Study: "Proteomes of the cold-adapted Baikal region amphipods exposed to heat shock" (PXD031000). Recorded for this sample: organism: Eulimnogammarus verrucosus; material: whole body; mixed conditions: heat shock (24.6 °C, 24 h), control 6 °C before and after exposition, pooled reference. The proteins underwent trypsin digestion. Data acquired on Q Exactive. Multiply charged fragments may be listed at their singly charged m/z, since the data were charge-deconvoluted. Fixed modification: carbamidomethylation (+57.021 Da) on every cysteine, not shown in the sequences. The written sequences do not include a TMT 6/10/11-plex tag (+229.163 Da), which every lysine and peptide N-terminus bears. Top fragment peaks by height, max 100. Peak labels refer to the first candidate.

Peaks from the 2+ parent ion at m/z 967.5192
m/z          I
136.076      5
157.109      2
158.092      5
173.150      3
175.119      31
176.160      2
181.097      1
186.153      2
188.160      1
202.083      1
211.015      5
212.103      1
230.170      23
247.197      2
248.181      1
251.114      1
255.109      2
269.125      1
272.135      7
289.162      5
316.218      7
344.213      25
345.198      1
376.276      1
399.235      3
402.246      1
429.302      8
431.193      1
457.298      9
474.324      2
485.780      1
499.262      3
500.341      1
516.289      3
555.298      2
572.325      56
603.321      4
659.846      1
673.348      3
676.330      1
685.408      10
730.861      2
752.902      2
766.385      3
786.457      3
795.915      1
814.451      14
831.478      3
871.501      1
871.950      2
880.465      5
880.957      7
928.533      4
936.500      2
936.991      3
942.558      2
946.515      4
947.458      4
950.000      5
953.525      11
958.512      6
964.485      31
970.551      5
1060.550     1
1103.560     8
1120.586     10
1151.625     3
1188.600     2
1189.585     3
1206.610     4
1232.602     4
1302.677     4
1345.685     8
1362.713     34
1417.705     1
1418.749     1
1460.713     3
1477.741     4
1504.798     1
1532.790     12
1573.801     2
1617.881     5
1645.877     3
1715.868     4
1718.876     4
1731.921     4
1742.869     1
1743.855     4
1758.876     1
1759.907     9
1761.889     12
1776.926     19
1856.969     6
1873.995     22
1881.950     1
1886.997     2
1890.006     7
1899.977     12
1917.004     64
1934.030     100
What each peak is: 136.076 = Y immonium, 157.109 = y1-18, 158.092 = y1-17, 175.119 = y1, 202.083 = int(SN), 230.170 = whole tag, 272.135 = y2-17, 289.162 = y2, 316.218 = a1, 344.213 = b1, 399.235 = int(IER), 402.246 = y3, 429.302 = a2, 457.298 = b2, 499.262 = y4-17, 516.289 = y4, 555.298 = b3-17, 572.325 = b3, 603.321 = y5, 673.348 = y11-17^2+, 676.330 = int(PTYSNL), 685.408 = b4, 730.861 = y12-17^2+, 766.385 = y6, 786.457 = a5, 795.915 = y13^2+, 814.451 = b5, 871.950 = b13-17^2+, 880.465 = b13^2+, 942.558 = a6, 947.458 = y8-17, 953.525 = b6-17, 958.512 = p-18^2+, 964.485 = y8, 970.551 = b6, 1103.560 = y9-17, 1120.586 = y9, 1151.625 = b8-17, 1232.602 = y10-17, 1345.685 = y11-17, 1362.713 = y11, 1418.749 = b10, 1460.713 = y12-17, 1477.741 = y12, 1504.798 = a11, 1532.790 = b11, 1573.801 = y13-17, 1617.881 = a12, 1645.877 = b12, 1731.921 = a13, 1759.907 = b13, 1934.030 = p
Best match: NLDIERPTYSNLNR
Certainty: 99%
Molecular formula: C80[13C]4H137N24[15N]O27
Explained intensity: 68%
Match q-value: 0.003
Order not fixed by the main ion series: P7-T8